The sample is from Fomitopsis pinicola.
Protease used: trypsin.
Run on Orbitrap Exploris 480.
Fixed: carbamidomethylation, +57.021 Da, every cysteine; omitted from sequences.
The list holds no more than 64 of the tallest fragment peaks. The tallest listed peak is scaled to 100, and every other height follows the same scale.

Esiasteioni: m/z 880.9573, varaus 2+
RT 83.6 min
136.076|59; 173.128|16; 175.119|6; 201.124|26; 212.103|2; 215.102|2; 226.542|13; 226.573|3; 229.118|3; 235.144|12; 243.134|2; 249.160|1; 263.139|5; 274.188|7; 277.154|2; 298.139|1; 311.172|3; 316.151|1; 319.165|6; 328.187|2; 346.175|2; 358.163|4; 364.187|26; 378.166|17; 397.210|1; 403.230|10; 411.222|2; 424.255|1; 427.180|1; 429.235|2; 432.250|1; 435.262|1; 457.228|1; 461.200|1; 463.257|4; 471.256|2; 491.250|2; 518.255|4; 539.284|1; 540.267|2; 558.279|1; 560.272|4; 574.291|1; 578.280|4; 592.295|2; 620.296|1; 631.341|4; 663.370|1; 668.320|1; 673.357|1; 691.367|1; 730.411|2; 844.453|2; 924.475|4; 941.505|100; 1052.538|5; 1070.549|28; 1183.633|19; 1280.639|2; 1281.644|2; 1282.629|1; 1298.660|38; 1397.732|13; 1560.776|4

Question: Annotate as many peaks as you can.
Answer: 175.119 -> y1, 274.188 -> y2, 403.230 -> y3, 518.255 -> y4, 631.341 -> y5, 730.411 -> y6, 844.453 -> y7, 941.505 -> y8, 471.256 -> y8(2+), 1070.549 -> y9, 1183.633 -> y10, 1298.660 -> y11, 1397.732 -> y12, 201.124 -> b2, 364.187 -> b3, 463.257 -> b4, 578.280 -> b5, 691.367 -> b6, 924.475 -> y8-17, 1052.538 -> y9-18, 1280.639 -> y11-18, 1281.644 -> y11-17, 346.175 -> b3-18, 560.272 -> b5-18, 673.357 -> b6-18, 173.128 -> a2, 435.262 -> a4, 663.370 -> a6, 212.103 -> int PN, 215.102 -> int VD, 229.118 -> int DL, 235.144 -> int YV-28, 243.134 -> int LE, 249.160 -> int LY-28, 263.139 -> int YV, 277.154 -> int LY, 311.172 -> int PNV, 328.187 -> int VDL, 358.163 -> int DLE, 378.166 -> int YVD, 424.255 -> int PNVI, 457.228 -> int VDLE, 491.250 -> int LYVD, 539.284 -> int PNVID, 136.076 -> imm. Y

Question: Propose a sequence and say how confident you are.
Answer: SLYVDLEPNVIDEVR (prob. 99%)

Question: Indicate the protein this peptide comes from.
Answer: Tubulin alpha chain (DAEQUDRAFT_722701, A0A165SVD7, Daedalea quercina), residues 64 to 78 (not unique: other genes encoding it, 1).

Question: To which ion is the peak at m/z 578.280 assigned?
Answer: Ion: b5. m/z: 578.280. Corresponds to the first 5 residues (SLYVD), charge 1+.